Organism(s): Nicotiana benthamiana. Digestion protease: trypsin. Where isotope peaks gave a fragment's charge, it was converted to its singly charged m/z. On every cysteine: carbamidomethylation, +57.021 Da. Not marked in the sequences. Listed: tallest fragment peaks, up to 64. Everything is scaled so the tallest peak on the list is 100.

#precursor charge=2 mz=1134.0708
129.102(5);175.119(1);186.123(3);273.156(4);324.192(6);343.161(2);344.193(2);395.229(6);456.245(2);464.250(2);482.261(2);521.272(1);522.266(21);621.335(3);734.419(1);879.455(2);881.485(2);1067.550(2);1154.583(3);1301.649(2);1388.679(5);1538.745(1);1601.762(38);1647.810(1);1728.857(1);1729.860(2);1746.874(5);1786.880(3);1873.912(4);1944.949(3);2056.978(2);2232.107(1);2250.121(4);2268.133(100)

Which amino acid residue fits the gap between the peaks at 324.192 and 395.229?
Peak-to-peak difference 71.037; matches alanine (A), residue mass 71.037.

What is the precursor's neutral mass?
It comes to 2266.127 Da, via (m/z − 1.00728) × 2.

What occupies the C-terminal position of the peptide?
R, that is, arginine.

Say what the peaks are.
175.119 y1+, 273.156 internal SGK, 324.192 b3+, 344.193 internal ASGK, 395.229 b4+, 464.250 b5-H2O+, 482.261 b5+, 521.272 b6-H2O+, 522.266 y4+, 621.335 y5+, 734.419 y6+, 879.455 b9+, 881.485 y7+, 1067.550 y9+, 1154.583 y10+, 1301.649 y11+, 1388.679 y12+, 1728.857 y15+, 1729.860 y15+ isotope

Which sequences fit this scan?
[-17.0265]-QLVASGKPDSFSGEFLVPSYR [99%]

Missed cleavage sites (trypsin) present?
No missed sites.

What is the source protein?
Oxygen-evolving enhancer protein 1, chloroplastic (LOC104212390, A0A1U7UV67, Nicotiana sylvestris), residues 217 to 237 (not unique: other genes encoding it, 4).

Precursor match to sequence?
That is an error of 0.0 ppm, since the calculated m/z is 1134.0708.

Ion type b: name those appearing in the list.
b3, b4, b5 and b9.